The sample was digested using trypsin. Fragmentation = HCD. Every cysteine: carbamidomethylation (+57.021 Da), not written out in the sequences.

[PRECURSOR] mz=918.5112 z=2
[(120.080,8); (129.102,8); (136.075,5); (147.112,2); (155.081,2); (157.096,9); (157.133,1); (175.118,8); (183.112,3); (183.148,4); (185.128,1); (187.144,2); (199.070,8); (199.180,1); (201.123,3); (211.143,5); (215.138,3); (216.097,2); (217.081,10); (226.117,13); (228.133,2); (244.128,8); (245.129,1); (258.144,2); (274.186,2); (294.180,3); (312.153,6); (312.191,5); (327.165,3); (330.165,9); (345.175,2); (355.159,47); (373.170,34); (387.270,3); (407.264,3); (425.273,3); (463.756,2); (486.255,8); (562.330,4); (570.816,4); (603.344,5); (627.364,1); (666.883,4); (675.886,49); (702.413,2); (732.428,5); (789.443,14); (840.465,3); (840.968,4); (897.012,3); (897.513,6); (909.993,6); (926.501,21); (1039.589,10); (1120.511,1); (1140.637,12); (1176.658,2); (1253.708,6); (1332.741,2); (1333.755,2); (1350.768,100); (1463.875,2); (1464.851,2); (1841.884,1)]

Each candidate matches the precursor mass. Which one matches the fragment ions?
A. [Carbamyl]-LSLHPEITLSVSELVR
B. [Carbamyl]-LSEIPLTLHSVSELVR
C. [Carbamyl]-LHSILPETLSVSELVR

B. For the b and y ions, the match counts are 9 for A, 21 for B and 8 for C.

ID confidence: almost certain
Peak labels:
a1	129.102
b1	157.096
y1	175.118
internal IP-CO	183.148
internal LT-CO	187.144
internal SE-H2O	199.070
internal IP	211.143
internal LT	215.138
internal SE	217.081
b2-H2O	226.117
b2	244.128
y2	274.186
internal PLT-H2O	294.180
internal SEI-H2O	312.153
internal PLT	312.191
internal SEI	330.165
a3	345.175
b3-H2O	355.159
b3	373.170
y3	387.270
internal IPLT	425.273
y8²⁺	463.756
b4	486.255
internal PLTLH	562.330
y10²⁺	570.816
y5	603.344
y11²⁺	627.364
y12-H2O²⁺	666.883
y12²⁺	675.886
y6	702.413
y13²⁺	732.428
y7	789.443
y15²⁺	840.465
y15²⁺ M+1	840.968
precursor-NH3²⁺	909.993
y8	926.501
y9	1039.589
y10	1140.637
y11	1253.708
y12-NH3	1333.755
y12	1350.768